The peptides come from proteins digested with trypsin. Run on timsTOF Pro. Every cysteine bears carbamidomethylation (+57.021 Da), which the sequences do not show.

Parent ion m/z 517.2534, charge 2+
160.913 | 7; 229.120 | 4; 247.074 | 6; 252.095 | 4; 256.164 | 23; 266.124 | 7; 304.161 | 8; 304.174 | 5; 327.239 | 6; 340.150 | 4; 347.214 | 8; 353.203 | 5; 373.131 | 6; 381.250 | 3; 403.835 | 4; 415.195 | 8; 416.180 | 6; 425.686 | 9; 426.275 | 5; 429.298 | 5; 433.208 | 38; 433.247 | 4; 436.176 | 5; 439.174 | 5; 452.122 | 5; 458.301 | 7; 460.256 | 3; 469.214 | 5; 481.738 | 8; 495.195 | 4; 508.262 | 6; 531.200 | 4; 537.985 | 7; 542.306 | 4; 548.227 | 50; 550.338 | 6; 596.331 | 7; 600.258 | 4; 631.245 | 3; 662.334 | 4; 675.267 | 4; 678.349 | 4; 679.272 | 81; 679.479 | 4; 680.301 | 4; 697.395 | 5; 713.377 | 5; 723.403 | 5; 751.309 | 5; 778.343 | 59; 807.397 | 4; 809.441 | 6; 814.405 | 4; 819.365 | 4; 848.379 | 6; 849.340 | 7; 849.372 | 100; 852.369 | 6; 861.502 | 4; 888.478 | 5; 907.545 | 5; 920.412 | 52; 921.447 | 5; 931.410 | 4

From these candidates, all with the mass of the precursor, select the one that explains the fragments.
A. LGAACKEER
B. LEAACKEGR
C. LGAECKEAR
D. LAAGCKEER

Answer: D

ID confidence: high
Peak assignments:
m/z 256.164: b3
m/z 304.161: y2
m/z 415.195: y3-H2O
m/z 416.180: y3-NH3
m/z 433.208: y3
m/z 508.262: precursor-H2O(2+)
m/z 778.343: y6
m/z 849.372: y7
m/z 920.412: y8